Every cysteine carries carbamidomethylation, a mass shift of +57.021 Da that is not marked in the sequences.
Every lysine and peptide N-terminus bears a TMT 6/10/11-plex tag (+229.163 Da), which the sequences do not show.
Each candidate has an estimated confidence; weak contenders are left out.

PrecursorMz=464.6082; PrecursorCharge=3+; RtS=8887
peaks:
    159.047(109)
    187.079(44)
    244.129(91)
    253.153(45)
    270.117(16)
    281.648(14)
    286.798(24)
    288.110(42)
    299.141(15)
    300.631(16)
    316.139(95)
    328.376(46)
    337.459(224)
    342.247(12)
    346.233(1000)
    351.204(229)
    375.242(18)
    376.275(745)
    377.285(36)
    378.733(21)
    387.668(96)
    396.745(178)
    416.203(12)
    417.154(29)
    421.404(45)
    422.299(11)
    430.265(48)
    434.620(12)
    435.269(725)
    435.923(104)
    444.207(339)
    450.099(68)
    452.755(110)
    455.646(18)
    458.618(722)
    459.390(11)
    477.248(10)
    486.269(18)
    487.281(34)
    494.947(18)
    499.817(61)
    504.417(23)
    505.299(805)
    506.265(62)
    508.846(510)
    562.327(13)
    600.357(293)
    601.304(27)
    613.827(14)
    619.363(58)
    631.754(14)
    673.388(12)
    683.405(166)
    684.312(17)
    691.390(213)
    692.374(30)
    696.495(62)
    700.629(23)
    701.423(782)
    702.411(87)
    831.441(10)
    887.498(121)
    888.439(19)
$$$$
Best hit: AWLTWEK
Estimated confidence: 99%
Molecular formula: C62[13C]8H104N12[15N]2O15
Monoisotopic mass: 1390.8015 Da
Precursor mass error: +0.9 ppm
From protein: Retinoblastoma-associated protein (RB1, P06400)
Protein's organism: Homo sapiens
Peak labels: 253.153 [y2++] | 376.275 [y1] | 377.285 [y1 13C] | 458.618 [precursor-H2O+++] | 487.281 [b2] | 505.299 [y2] | 600.357 [b3] | 673.388 [y3-H2O] | 683.405 [b4-H2O] | 691.390 [y3] | 701.423 [b4] | 887.498 [b5]

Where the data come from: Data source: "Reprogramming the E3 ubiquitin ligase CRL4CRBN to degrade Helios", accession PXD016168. The sample was prepared from Homo sapiens. Sample details: run type: fraction series; strain: Jurkat; material: cells; health: T-cell acute lymphoblastic leukemia cell line; time: 4 hours; tmt channels: vehicle (DMSO) x3, ALV1 1 µM, ALV2 1 µM; fraction: 5. Peptides were generated by digestion with trypsin. The fragmentation method was CID, and the measurements were made on Orbitrap Fusion Lumos.